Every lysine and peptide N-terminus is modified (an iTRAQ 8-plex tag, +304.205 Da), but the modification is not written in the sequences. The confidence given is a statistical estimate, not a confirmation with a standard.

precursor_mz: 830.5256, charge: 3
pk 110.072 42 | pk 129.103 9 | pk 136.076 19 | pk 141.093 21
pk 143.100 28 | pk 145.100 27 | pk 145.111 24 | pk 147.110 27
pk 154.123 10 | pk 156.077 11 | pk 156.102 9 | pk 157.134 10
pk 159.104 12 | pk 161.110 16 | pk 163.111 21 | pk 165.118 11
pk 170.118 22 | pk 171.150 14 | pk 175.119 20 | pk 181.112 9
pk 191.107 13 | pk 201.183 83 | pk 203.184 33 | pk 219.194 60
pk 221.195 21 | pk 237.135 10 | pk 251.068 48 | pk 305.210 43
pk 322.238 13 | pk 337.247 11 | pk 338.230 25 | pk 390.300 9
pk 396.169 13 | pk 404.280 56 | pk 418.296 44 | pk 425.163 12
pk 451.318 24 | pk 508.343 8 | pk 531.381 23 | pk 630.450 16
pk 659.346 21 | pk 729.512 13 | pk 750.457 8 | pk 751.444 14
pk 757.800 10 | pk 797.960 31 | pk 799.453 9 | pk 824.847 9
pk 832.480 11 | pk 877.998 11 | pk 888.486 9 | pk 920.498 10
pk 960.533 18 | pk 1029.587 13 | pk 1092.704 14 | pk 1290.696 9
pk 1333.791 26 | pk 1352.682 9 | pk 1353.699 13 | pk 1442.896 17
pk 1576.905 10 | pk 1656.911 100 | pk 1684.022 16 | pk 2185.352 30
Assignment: VIEKVQHIQLLQK isolated at M+1 (prob. 0.30)
Measured neutral mass: 2488.555 Da (M+1 peak)
Ion assignments: {"Imm-H": 110.072, "cleaved tag": 305.210, "b1": 404.280, "y1": 451.318, "b7": 1442.896, "b9": 1684.022}

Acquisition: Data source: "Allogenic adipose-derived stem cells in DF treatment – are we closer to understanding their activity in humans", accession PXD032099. The sample under study is from Homo sapiens. Recorded for this sample: material: wound scraping; clinical group: neuropathic diabetic foot ulcer. Protein digestion was performed with trypsin. What were the spectra measured on? Q Exactive. Processing: isotope clusters collapsed and converted to charge 1; other peaks left as measured.